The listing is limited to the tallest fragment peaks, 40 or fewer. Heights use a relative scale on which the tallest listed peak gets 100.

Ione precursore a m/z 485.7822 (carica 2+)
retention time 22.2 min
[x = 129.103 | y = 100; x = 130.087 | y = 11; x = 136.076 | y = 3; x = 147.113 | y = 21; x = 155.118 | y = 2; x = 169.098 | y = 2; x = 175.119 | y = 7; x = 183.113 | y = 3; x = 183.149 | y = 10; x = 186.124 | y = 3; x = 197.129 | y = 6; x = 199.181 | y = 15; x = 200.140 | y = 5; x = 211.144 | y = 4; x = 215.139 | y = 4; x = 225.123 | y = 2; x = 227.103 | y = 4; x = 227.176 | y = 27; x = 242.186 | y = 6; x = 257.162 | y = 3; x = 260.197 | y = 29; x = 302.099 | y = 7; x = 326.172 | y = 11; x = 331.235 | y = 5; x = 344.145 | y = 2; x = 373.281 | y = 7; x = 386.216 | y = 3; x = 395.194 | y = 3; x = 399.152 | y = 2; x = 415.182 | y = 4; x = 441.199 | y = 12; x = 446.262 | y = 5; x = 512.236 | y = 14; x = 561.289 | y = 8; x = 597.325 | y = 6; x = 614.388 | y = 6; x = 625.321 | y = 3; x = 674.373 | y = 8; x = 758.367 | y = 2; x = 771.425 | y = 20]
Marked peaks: 147.11 y1 +K; 260.20 y2 +L; 331.24 y3 +A; 446.26 y4 +D; 561.29 y5 +D; 674.37 y6 +L; 771.43 y7 +P; 386.22 y7++; 200.14 b2 +AK; 129.10 y1-H2O; 130.09 y1-NH3; 242.19 y2-H2O; 183.11 b2-NH3; 197.13 b4-NH3++; 302.10 int(DDA); 326.17 int(PLD); 344.15 int(LDD); 415.18 int(LDDA); 441.20 int(PLDD); 512.24 int(PLDDA); 625.32 int(PLDDAL)
Interpretation: AKPLDDALK
Conf.: firm, 99%
Modified residues: none; Chemical formula: C43H75N11O14; Precursor error: +0.4 ppm; Protein: NADH-quinone oxidoreductase (nuoG, B4EZC5); Precursor neutral mass: 969.550 Da

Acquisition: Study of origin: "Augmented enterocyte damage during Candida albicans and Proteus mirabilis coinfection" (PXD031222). Organisms in this study: Candida albicans and Proteus mirabilis HI4320. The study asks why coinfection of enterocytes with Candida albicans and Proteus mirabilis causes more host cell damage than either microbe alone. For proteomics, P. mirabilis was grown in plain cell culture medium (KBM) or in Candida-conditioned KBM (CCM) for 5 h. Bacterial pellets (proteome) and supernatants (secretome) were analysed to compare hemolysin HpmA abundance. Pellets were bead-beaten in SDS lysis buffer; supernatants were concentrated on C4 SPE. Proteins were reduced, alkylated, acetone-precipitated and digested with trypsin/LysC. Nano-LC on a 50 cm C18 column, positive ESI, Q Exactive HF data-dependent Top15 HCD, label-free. Conditions of this sample: strain: HI4320; medium: KBM cell culture medium; treatment: none (unconditioned medium); time: 5 h. Enzyme: trypsin. Which instrument? Q Exactive HF.